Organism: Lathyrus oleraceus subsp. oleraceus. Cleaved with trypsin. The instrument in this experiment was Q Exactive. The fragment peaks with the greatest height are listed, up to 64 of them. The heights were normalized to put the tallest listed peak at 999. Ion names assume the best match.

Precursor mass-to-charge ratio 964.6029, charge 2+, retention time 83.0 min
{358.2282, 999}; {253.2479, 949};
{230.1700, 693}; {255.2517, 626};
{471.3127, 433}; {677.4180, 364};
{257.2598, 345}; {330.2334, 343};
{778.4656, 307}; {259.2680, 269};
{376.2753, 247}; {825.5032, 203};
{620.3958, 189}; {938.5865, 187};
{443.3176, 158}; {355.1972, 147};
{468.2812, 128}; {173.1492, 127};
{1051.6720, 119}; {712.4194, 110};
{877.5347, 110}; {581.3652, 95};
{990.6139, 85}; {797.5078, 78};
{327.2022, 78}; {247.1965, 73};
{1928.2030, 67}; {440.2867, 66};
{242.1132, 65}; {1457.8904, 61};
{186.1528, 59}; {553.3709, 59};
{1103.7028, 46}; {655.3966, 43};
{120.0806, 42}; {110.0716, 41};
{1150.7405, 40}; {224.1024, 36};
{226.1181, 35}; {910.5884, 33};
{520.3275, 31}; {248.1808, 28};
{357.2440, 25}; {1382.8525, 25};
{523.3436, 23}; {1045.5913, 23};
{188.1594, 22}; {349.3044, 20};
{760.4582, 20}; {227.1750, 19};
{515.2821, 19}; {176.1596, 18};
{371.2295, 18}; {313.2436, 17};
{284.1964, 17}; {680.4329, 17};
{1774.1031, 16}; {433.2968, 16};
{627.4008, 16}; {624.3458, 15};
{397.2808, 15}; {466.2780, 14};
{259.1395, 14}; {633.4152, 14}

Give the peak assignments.
y(1) +K[TMT6plex] at 376.2753, y(2) +F at 523.3436, y(3) +P at 620.3958, y(4) +G at 677.4180, y(5) +T at 778.4656, y(6) +V at 877.5347, y(7) +L at 990.6139, y(8) +L at 1103.7028, y(12) at 1457.8904, b(1) +[TMT6plex]-Q at 358.2282, b(2) +L at 471.3127, b(4) +PS at 655.3966, b(5) +G at 712.4194, b(6) +L at 825.5032, b(7) +L at 938.5865, b(8) +L at 1051.6720, b(9) +V at 1150.7405, y(5)-H2O at 760.4582, a(1) at 330.2334, a(2) at 443.3176, a(4) at 627.4008, a(6) at 797.5078, a(7) at 910.5884, precursor at 1928.2030, PSG-H2O internal at 224.1024, LL internal at 227.1750, PSG internal at 242.1132, GLL internal at 284.1964, LPSG internal at 355.1972, SGLL internal at 371.2295, GLLL internal at 397.2808, PSGLL internal at 468.2812, PSGLLL internal at 581.3652, Imm-F at 120.0806, tag ion at 230.1700

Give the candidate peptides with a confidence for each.
[TMT6plex]-QLPSGLLLVTGPFK[TMT6plex]
Confidence: firm